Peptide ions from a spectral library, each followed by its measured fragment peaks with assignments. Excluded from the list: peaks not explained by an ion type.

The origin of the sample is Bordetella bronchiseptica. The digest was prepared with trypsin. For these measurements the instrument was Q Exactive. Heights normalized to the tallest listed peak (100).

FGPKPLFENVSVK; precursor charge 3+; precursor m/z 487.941
675.365 : 5 = y6
640.379 : 5 = b6
612.388 : 2 = a6
546.322 : 4 = y5
432.280 : 3 = y4
333.212 : 7 = y3
315.202 : 3 = y3-H2O
277.119 : 3 = internal FE
246.180 : 3 = y2
244.091 : 4 = internal EN
226.154 : 9 = internal PK
211.144 : 5 = internal PL
205.097 : 4 = b2
187.106 : 2 = internal VS
183.149 : 6 = internal PL-CO
177.102 : 7 = a2
159.113 : 7 = internal VS-CO
155.081 : 6 = internal GP
147.113 : 9 = y1
130.086 : 7 = y1-NH3
129.102 : 18 = y1-H2O
127.086 : 7 = internal GP-CO
120.081 : 100 = imm F
102.055 : 4 = imm E
Reliability: firm

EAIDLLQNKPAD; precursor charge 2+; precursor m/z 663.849
1013.520 : 24 = y9
785.411 : 34 = y7
672.323 : 13 = y6
655.301 : 39 = y6-NH3
654.323 : 21 = y6-H2O
544.274 : 28 = y5
542.282 : 13 = b5
484.286 : 19 = internal LQNK
430.227 : 35 = y4
429.198 : 45 = b4
411.185 : 65 = b4-H2O
371.203 : 23 = internal QNK
342.202 : 23 = internal IDL
314.170 : 19 = b3
302.133 : 73 = y3
300.153 : 15 = internal AID
296.159 : 35 = b3-H2O
201.087 : 100 = b2
183.077 : 37 = b2-H2O
173.092 : 86 = a2
102.056 : 38 = a1
101.071 : 36 = imm Q
Reliability: firm

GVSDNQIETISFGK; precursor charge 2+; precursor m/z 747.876
894.489 : 20 = y8
781.405 : 24 = y7
652.372 : 18 = y6
584.232 : 9 = b6-NH3
551.320 : 12 = y5
438.234 : 37 = y4
351.202 : 21 = y3
317.110 : 8 = internal SDN
244.129 : 9 = b3
226.118 : 9 = b3-H2O
204.134 : 40 = y2
157.098 : 25 = b2
147.113 : 22 = y1
130.087 : 14 = y1-NH3
129.102 : 100 = a2
120.081 : 76 = imm F
102.055 : 12 = imm E
101.071 : 11 = imm Q
Reliability: firm

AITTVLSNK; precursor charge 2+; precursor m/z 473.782
762.436 : 22 = y7
661.385 : 8 = y6
560.341 : 8 = y5
461.271 : 17 = y4
348.188 : 27 = y3
315.169 : 4 = internal LSN
302.171 : 9 = internal TTV
284.161 : 17 = internal TTV-H2O
272.160 : 5 = y5-NH3²⁺
261.156 : 13 = y2
244.129 : 6 = y2-NH3
185.128 : 29 = b2
157.134 : 100 = a2
147.113 : 20 = y1
130.087 : 17 = y1-NH3
129.103 : 34 = y1-H2O
Reliability: firm

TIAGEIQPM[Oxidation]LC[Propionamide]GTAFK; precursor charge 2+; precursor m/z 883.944
1295.656 : 10 = y11
1182.566 : 12 = y10
1054.510 : 67 = y9
990.509 : 37 = y9-CH4SO
697.332 : 15 = y6
523.287 : 11 = y5
472.241 : 15 = b5
454.228 : 28 = b5-H2O
343.203 : 22 = b4
325.185 : 14 = b4-H2O
300.155 : 13 = internal GEI
286.175 : 9 = b3
258.108 : 35 = internal AGE
242.150 : 23 = internal IAG
215.139 : 57 = b2
197.128 : 28 = b2-H2O
187.144 : 100 = a2
147.113 : 36 = y1
130.086 : 16 = y1-NH3
129.102 : 78 = y1-H2O
120.081 : 70 = imm F
102.055 : 33 = imm E
101.071 : 31 = imm Q
Reliability: good